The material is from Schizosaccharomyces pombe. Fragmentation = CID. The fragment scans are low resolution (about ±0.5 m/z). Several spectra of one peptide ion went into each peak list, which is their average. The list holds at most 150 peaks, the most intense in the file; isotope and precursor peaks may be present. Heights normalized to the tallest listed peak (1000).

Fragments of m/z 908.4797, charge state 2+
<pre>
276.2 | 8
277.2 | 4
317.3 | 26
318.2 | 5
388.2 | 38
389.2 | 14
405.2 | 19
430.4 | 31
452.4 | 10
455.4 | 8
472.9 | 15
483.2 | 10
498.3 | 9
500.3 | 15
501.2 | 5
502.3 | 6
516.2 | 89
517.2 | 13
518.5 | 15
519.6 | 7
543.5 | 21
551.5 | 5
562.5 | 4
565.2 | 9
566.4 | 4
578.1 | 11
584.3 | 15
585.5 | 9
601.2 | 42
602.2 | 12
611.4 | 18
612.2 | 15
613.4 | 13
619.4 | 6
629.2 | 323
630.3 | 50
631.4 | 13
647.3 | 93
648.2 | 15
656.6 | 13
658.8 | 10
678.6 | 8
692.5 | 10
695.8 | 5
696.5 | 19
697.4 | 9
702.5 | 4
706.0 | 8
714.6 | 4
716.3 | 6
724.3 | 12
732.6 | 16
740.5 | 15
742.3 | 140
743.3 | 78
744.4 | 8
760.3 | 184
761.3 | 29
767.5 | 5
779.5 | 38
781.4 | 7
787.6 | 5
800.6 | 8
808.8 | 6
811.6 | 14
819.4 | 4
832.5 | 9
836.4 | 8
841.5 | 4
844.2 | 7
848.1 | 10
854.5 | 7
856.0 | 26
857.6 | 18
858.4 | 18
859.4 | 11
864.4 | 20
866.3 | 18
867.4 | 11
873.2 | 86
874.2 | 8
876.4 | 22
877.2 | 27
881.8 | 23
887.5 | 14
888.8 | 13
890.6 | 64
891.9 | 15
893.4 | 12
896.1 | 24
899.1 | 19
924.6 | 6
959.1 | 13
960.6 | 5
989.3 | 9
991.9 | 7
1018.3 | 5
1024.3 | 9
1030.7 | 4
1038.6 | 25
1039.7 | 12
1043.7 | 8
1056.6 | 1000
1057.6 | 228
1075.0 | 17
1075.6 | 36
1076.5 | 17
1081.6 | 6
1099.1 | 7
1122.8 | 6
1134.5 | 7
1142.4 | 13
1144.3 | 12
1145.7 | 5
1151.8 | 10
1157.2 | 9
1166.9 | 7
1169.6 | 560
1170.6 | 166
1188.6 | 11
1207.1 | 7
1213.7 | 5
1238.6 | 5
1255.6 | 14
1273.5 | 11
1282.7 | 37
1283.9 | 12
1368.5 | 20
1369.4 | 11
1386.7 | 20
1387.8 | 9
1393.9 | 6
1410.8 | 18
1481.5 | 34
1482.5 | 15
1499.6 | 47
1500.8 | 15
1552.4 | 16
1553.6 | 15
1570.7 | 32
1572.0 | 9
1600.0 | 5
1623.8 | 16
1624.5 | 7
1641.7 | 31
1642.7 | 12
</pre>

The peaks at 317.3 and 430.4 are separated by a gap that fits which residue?
Gap of 113.1 observed, consistent with residue mass 113.1 for leucine or isoleucine (L/I).

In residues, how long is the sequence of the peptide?
16 amino acid residues.

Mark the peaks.
317.3 [y3 +AAR]; 430.4 [y4 +L]; 543.5 [y5 +L]; 1056.6 [y10]; 1169.6 [y11 +L]; 1282.7 [y12 +I]; 779.5 [y14²⁺ +M(ox)Q]; 647.3 [b5]; 760.3 [b6 +L]; 1499.6 [b13]; 1570.7 [b14 +A]; 1641.7 [b15 +A]; 1038.6 [y10-H2O]; 388.2 [b3-H2O]; 516.2 [b4-H2O]; 629.2 [b5-H2O]; 742.3 [b6-H2O]; 1481.5 [b13-H2O]; 389.2 [b3-H2O iso1]; 517.2 [b4-H2O iso1]; 648.2 [b5 iso1]; 761.3 [b6 iso1]; 1039.7 [y10-H2O iso1]; 1057.6 [y10 iso1]; 1170.6 [y11 iso1]; 1482.5 [b13-H2O iso1]; 1642.7 [b15 iso1]

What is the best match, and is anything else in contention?
1) EEM(ox)QILPTDSLLLAAR 0.99

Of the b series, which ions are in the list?
b5, b6, b13, b14 and b15.

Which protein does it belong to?
Uncharacterized WD repeat-containing protein C17D11.16 (SPBC1711.16, Q9P775), residues 137 to 152.

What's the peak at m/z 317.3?
You are looking at y3 at m/z 317.3, which corresponds to the last 3 residues (AAR), charge 1+.